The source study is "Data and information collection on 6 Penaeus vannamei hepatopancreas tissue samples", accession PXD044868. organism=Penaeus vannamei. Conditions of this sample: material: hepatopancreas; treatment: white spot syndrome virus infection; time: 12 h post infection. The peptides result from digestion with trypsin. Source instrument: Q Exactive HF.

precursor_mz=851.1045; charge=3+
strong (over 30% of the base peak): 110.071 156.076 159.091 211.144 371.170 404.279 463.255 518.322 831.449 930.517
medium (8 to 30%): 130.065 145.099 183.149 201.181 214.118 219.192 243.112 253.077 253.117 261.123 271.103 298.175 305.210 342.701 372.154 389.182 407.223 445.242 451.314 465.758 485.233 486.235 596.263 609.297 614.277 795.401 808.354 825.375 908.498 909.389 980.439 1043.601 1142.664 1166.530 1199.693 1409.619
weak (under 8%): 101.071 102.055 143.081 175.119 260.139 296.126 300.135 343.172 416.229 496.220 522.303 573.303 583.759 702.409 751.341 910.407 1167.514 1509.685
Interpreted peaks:
102.055,E immonium
110.071,H immonium
156.076,y1
159.091,W immonium
271.103,y2
305.210,cleaved tag
372.154,y3
404.279,b1
485.233,y4
518.322,b2
583.759,y10^2
596.263,y5-H2O
614.277,y5
702.409,b4
751.341,y6
808.354,y7
831.449,b5
930.517,b6
980.439,y9
1043.601,b7
1142.664,b8
1166.530,y10
1199.693,b9
1409.619,y12
Putative peptide: [iTRAQ8plex]-VNPSEVIVGWWATGHEITDH
ID confidence: 0.99
Molecular formula: C109[13C]7H171N30[15N]O34 | Monoisotopic mass: 2550.2810 Da | Precursor mass error: +4.2 ppm | Share of listed intensity explained: 50% | Backbone bonds with an ion: 17 of 19 | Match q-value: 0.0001 | Protein's organism: Penaeus vannamei | Residues whose order the peaks leave open: P3-S4, A12-T13